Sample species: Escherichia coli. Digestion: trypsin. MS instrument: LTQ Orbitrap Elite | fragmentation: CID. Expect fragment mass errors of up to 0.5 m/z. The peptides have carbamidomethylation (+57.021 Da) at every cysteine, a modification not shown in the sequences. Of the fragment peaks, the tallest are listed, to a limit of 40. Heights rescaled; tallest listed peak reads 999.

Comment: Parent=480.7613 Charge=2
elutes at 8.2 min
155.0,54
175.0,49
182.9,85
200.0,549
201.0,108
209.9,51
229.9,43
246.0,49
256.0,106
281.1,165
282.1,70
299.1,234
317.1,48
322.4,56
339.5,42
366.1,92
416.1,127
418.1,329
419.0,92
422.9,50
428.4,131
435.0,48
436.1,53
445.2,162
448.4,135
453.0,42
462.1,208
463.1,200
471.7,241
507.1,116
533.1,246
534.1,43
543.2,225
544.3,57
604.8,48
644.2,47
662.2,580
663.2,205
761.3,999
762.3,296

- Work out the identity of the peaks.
  175.0 y(1), 246.0 y(2), 317.1 y(3), 418.1 y(4), 533.1 y(5), 662.2 y(6), 761.3 y(7), 445.2 y(8)^2, 200.0 b(2), 299.1 b(3), 543.2 b(5), 436.1 y(8)-H2O^2, 182.9 b(2)-NH3, 281.1 b(3)-H2O, 471.7 parent-H2O^2, 419.0 y(4) iso1, 534.1 y(5) iso1, 544.3 b(5) iso1, 663.2 y(6) iso1, 762.3 y(7) iso1

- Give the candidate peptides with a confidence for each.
  1. AKVEDTAAR, probability 99%